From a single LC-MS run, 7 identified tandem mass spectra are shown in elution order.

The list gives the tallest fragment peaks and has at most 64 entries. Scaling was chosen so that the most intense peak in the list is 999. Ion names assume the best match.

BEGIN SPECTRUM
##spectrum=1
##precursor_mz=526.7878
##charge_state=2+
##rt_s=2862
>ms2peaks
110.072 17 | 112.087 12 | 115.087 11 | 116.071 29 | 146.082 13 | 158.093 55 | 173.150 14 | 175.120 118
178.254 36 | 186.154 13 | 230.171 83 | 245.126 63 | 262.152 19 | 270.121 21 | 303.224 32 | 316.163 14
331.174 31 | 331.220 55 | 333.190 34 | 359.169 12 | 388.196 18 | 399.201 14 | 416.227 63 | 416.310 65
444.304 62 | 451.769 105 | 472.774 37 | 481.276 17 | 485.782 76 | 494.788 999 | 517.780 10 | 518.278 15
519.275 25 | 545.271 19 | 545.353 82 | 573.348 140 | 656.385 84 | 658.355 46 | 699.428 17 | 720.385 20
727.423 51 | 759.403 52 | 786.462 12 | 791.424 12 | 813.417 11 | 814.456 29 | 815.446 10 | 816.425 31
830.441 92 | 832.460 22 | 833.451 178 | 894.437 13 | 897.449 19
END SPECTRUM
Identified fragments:
* 175.120 = y1 +R
* 262.152 = y2 +S
* 333.190 = y3 +A
* 331.220 = b1 +[TMT6plex]-T
* 444.304 = b2 +I
* 573.348 = b3 +E
* 720.385 = b4 +M[Oxidation]
* 791.424 = b5 +A
* 158.093 = y1-NH3
* 245.126 = y2-NH3
* 316.163 = y3-NH3
* 416.227 = y4-CH4SO
* 545.271 = y5-CH4SO
* 658.355 = y6-CH4SO
* 656.385 = b4-CH4SO
* 727.423 = b5-CH4SO
* 814.456 = b6-CH4SO
* 303.224 = a1
* 416.310 = a2
* 545.353 = a3
* 494.788 = precursor-CH4SO²⁺
* 517.780 = precursor-H2O²⁺
* 518.278 = precursor-NH3²⁺
* 112.087 = imm. R-NH3
* 230.171 = intact tag
Match: [TMT6plex]-TIEM[Oxidation]ASR
How sure: very high
Competing matches: nothing close
Modified residues: a TMT 6/10/11-plex tag on the N-terminus and oxidation on M4
Elemental formula: C40[13C]4H78N11[15N]O15S
Monoisotopic mass: 1051.5535 Da
Matched intensity: 70%

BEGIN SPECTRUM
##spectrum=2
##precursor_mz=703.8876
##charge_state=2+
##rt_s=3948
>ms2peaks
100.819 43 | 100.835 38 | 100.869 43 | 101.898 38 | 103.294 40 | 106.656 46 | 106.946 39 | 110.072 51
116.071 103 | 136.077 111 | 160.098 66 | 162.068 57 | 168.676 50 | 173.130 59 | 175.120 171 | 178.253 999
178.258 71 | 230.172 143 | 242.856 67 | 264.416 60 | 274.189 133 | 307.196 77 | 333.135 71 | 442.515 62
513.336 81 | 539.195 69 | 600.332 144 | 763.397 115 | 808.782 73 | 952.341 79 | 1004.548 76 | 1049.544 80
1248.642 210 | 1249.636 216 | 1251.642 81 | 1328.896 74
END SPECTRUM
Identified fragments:
* 175.120 = y1 +R
* 274.189 = y2 +V
* 1049.544 = y8
* 600.332 = b3 +[TMT6plex]-QNQ
* 763.397 = b4 +Y
* 1004.548 = b6 +LQ
* 136.077 = imm. Y
* 230.172 = intact tag
Match: [TMT6plex]-QNQYLQEVR
How sure: very high
Competing matches: nothing close
Modified residues: a TMT 6/10/11-plex tag on the N-terminus
Elemental formula: C58[13C]4H100N17[15N]O19
Monoisotopic mass: 1405.7517 Da
Matched intensity: 25%

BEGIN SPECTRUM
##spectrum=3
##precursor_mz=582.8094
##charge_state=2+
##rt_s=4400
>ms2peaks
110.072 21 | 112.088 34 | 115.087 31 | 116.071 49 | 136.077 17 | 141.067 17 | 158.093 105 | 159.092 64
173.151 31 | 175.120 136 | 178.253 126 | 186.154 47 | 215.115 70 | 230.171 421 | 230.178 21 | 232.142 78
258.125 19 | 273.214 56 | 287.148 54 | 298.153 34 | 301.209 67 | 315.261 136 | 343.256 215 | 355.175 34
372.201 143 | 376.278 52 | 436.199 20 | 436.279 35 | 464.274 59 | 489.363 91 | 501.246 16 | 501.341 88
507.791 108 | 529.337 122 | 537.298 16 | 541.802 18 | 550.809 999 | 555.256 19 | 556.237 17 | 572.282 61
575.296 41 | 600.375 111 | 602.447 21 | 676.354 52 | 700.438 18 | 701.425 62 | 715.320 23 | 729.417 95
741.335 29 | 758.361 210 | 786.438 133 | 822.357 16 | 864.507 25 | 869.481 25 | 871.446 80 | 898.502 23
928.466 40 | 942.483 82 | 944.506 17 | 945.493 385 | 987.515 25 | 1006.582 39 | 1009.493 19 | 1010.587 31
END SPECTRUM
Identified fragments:
* 175.120 = y1 +R
* 232.142 = y2 +G
* 436.199 = y4 +GM[Oxidation]
* 822.357 = y7 +WAE
* 343.256 = b1 +[TMT6plex]-L
* 529.337 = b2 +W
* 600.375 = b3 +A
* 729.417 = b4 +E
* 786.438 = b5 +G
* 158.093 = y1-NH3
* 215.115 = y2-NH3
* 372.201 = y4-CH4SO
* 501.246 = y5-CH4SO
* 572.282 = y6-CH4SO
* 758.361 = y7-CH4SO
* 869.481 = b6-CH4SO
* 315.261 = a1
* 501.341 = a2
* 701.425 = a4
* 550.809 = precursor-CH4SO²⁺
* 112.088 = imm. R-NH3
* 159.092 = imm. W
* 230.171 = intact tag
Match: [TMT6plex]-LWAEGM[Oxidation]GR
How sure: very high
Competing matches: nothing close
Modified residues: a TMT 6/10/11-plex tag on the N-terminus and oxidation on M6
Elemental formula: C48[13C]4H82N13[15N]O14S
Monoisotopic mass: 1163.5960 Da
Matched intensity: 63%

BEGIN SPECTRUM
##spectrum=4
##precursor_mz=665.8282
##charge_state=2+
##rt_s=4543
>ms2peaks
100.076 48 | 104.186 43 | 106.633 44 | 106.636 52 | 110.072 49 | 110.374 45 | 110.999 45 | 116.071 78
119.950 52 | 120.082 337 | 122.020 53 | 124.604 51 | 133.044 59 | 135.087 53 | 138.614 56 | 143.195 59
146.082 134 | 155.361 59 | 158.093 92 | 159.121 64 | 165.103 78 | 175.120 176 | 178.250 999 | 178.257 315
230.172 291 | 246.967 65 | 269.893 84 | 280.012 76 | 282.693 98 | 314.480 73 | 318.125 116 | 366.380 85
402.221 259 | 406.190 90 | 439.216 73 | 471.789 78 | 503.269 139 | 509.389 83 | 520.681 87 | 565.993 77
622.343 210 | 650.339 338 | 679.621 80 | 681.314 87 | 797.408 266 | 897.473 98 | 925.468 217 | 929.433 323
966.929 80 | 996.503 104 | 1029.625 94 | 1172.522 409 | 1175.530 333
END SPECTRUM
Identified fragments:
* 175.120 = y1 +R
* 406.190 = y3 +AC[Carbamidomethyl]
* 681.314 = y5 +FQ
* 929.433 = y7 +TF
* 402.221 = b2 +[TMT6plex]-GD
* 503.269 = b3 +T
* 650.339 = b4 +F
* 797.408 = b5 +F
* 925.468 = b6 +Q
* 996.503 = b7 +A
* 158.093 = y1-NH3
* 318.125 = y2-NH3
* 622.343 = a4
* 897.473 = a6
* 120.082 = imm. F
* 133.044 = imm. C(cam)
* 230.172 = intact tag
Match: [TMT6plex]-GDTFFQAC[Carbamidomethyl]R
How sure: very high
Competing matches: nothing close
Modified residues: a TMT 6/10/11-plex tag on the N-terminus and carbamidomethylation on C8
Elemental formula: C55[13C]4H88N15[15N]O17S
Monoisotopic mass: 1329.6339 Da
Matched intensity: 43%

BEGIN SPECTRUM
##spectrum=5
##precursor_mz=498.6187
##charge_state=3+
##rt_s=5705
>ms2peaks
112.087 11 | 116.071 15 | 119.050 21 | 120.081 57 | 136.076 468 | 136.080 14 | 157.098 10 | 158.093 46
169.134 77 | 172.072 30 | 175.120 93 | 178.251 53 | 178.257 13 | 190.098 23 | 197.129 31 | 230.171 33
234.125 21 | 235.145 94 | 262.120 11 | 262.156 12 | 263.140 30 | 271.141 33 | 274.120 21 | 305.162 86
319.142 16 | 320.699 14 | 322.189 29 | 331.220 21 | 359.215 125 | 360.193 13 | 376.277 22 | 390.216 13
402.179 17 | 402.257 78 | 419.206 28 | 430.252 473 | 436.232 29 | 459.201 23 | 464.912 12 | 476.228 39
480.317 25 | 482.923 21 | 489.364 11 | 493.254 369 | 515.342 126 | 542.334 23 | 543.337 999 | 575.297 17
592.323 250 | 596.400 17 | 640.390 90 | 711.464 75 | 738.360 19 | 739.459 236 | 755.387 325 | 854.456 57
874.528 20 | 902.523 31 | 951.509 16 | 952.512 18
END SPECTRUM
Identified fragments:
* 175.120 = y1 +R
* 322.189 = y2 +F
* 436.232 = y3 +N
* 493.254 = y4 +G
* 592.323 = y5 +V
* 755.387 = y6 +Y
* 854.456 = y7 +V
* 951.509 = y8 +P
* 359.215 = b1 +[TMT6plex]-E
* 430.252 = b2 +A
* 543.337 = b3 +L
* 640.390 = b4 +P
* 739.459 = b5 +V
* 902.523 = b6 +Y
* 158.093 = y1-NH3
* 305.162 = y2-NH3
* 419.206 = y3-NH3
* 476.228 = y4-NH3
* 575.297 = y5-NH3
* 738.360 = y6-NH3
* 331.220 = a1
* 402.257 = a2
* 515.342 = a3
* 711.464 = a5
* 874.528 = a6
* 157.098 = VG internal
* 169.134 = PV-CO internal
* 172.072 = GN internal
* 197.129 = PV internal
* 234.125 = NF-CO internal
* 235.145 = VY-CO internal
* 262.120 = NF internal
* 263.140 = VY internal
* 271.141 = VGN internal
* 319.142 = GNF internal
* 360.193 = PVY internal
* 112.087 = imm. R-NH3
* 120.081 = imm. F
* 136.076 = imm. Y
* 230.171 = intact tag
* 952.512 = y8+i
Match: [TMT6plex]-EALPVYVGNFR
How sure: very high
Competing matches: nothing close
Modified residues: a TMT 6/10/11-plex tag on the N-terminus
Elemental formula: C67[13C]4H109N16[15N]O18
Monoisotopic mass: 1492.8241 Da
Matched intensity: 93%

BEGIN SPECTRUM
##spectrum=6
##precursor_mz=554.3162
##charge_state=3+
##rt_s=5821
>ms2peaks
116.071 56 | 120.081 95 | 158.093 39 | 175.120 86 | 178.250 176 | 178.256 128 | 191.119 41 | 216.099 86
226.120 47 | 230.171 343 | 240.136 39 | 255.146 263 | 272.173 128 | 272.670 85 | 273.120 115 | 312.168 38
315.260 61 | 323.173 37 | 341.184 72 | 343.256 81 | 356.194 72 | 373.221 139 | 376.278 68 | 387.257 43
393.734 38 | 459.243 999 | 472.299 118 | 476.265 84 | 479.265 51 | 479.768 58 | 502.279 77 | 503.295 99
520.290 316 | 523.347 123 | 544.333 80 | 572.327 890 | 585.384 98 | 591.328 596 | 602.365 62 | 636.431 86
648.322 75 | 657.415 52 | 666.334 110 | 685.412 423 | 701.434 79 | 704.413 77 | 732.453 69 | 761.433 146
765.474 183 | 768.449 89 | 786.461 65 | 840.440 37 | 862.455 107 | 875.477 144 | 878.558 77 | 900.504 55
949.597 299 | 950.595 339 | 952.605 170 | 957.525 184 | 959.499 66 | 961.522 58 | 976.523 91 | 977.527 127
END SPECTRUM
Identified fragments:
* 175.120 = y1 +R
* 272.173 = y2 +P
* 373.221 = y3 +T
* 520.290 = y4 +F
* 591.328 = y5 +A
* 704.413 = y6 +L
* 761.433 = y7 +G
* 875.477 = y8 +N
* 976.523 = y9 +T
* 459.243 = b2 +[TMT6plex]-ND
* 572.327 = b3 +I
* 685.412 = b4 +I
* 786.461 = b5 +T
* 900.504 = b6 +N
* 957.525 = b7 +G
* 158.093 = y1-NH3
* 255.146 = y2-NH3
* 356.194 = y3-NH3
* 502.279 = y4-H2O
* 959.499 = y9-NH3
* 768.449 = b5-H2O
* 544.333 = a3
* 657.415 = a4
* 216.099 = TN internal
* 273.120 = TNG internal
* 120.081 = imm. F
* 230.171 = intact tag
Match: [TMT6plex]-NDIITNGLAFTPR
How sure: very high
Competing matches: nothing close
Modified residues: a TMT 6/10/11-plex tag on the N-terminus
Elemental formula: C71[13C]4H122N19[15N]O22
Monoisotopic mass: 1659.9147 Da
Matched intensity: 62%
Apparently also in the isolation window: [TMT6plex]-EGYSPVVVVSAIGR, 3+, precursor 554.66. Ions: y5 503.295, y6 602.365, b4 666.334, y7 701.434, b6 862.455, b7 961.522

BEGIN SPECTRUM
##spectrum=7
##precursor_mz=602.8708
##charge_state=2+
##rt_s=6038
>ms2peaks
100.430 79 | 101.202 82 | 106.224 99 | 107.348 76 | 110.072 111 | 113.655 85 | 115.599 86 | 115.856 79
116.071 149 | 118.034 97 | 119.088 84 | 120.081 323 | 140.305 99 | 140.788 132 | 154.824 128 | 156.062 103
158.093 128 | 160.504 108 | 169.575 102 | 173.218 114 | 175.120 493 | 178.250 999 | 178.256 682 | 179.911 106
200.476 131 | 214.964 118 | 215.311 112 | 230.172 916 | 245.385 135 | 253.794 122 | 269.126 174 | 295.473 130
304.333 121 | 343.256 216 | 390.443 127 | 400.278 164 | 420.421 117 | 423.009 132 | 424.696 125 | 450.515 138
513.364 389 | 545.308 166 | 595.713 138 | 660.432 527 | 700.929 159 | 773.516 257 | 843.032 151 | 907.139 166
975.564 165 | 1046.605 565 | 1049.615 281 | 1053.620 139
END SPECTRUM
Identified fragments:
* 175.120 = y1 +R
* 545.308 = y4 +LQE
* 343.256 = b1 +[TMT6plex]-I
* 400.278 = b2 +G
* 513.364 = b3 +L
* 660.432 = b4 +F
* 773.516 = b5 +L
* 158.093 = y1-NH3
* 120.081 = imm. F
* 230.172 = intact tag
Match: [TMT6plex]-IGLFLQER
How sure: very high
Competing matches: nothing close
Modified residues: a TMT 6/10/11-plex tag on the N-terminus
Elemental formula: C53[13C]4H94N13[15N]O14
Monoisotopic mass: 1203.7178 Da
Matched intensity: 34%

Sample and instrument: Organism: Desulfitobacterium hafniense DCB-2. Sample details: strain: DCB-2; material: cells; extract: OFF-Gel peptide fraction; fraction: 08. Enzymatic digestion was performed using trypsin. Fragmentation was carried out by HCD, with Orbitrap Fusion Lumos as the instrument.